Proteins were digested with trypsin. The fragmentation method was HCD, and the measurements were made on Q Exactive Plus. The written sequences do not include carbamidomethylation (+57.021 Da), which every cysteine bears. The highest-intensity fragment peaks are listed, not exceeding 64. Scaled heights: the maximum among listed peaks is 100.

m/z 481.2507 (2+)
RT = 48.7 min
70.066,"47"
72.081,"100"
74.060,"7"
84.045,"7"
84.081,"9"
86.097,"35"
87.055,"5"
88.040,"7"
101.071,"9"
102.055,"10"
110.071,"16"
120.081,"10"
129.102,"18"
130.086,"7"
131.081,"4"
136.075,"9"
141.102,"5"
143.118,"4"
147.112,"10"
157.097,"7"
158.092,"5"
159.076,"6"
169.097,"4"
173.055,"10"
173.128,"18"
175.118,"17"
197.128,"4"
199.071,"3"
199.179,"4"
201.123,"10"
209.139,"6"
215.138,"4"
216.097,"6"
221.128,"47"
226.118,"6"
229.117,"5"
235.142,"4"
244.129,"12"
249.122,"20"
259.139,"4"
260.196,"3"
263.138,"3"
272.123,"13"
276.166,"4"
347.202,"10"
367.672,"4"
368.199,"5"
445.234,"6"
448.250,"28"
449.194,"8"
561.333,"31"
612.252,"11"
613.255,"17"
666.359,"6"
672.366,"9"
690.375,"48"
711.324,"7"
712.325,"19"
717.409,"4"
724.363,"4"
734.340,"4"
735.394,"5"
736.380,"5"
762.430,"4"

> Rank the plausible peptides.
N(deam)GVELTATR
ID confidence: very high

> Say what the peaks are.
[(72.08, "imm(V)"), (74.06, "imm(T)"), (84.05, "imm(E-H2O)"), (86.10, "imm(L/I)"), (88.04, "a1"), (102.06, "imm(E)"), (129.10, "internal GV-CO"), (157.10, "internal GV"), (158.09, "y1-NH3"), (173.06, "b2"), (175.12, "y1"), (197.13, "internal LT-H2O"), (201.12, "internal VE-CO"), (215.14, "internal LT"), (229.12, "internal VE"), (244.13, "a3"), (259.14, "y2-NH3"), (272.12, "b3"), (276.17, "y2"), (347.20, "y3"), (448.25, "y4"), (561.33, "y5"), (672.37, "y6-H2O"), (690.38, "y6")]

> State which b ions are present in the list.
b2 and b3.

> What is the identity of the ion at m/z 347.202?
m/z 347.202 corresponds to y3, i.e. the last 3 residues (ATR), charge 1+.

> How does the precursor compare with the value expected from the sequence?
Theoretical m/z 481.2511; mass error -0.8 ppm.

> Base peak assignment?
The signal at m/z 72.081 is annotated imm(V): the immonium ion of valine.